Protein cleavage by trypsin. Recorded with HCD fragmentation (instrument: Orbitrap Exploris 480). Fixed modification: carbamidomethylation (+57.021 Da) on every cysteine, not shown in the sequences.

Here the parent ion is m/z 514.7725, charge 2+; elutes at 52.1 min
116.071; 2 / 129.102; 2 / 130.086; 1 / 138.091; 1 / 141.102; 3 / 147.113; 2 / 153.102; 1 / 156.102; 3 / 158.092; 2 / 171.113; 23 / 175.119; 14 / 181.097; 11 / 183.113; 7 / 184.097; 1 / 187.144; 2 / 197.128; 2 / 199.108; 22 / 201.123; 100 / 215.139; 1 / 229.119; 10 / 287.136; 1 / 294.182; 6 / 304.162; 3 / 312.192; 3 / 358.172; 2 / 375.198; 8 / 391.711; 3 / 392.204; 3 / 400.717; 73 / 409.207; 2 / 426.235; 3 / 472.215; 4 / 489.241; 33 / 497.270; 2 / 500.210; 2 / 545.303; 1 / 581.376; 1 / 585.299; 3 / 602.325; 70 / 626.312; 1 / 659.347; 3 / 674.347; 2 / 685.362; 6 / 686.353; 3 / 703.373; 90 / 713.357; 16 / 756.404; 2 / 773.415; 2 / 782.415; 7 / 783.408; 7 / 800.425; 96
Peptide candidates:
  DLPTLNAER [99%]
Theoretical neutral mass: 1027.5298 Da
Error: +0.6 ppm
Explained intensity: 91%
Backbone bonds with an ion: 7 of 8
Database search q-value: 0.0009
Fragment assignments:
201.123 → a(2)
800.425 → y(7)
703.373 → y(6)
400.717 → y(7)(2+)
602.325 → y(5)
489.241 → y(4)
171.113 → PT-CO internal
199.108 → PT internal
175.119 → y(1)
181.097 → PT-H2O internal
229.119 → b(2)
375.198 → y(3)
782.415 → y(7)-H2O
294.182 → LPT-H2O internal
685.362 → y(6)-H2O
472.215 → y(4)-NH3
391.711 → y(7)-H2O(2+)
392.204 → y(7)-NH3(2+)
426.235 → PTLN internal
686.353 → y(6)-NH3
585.299 → y(5)-NH3
312.192 → LPT internal
304.162 → y(2)
158.092 → y(1)-NH3
197.128 → TL-H2O internal
358.172 → y(3)-NH3
497.270 → PTLNA internal
187.144 → TL-CO internal
409.207 → b(4)-H2O
215.139 → TL internal
287.136 → y(2)-NH3
626.312 → PTLNAE internal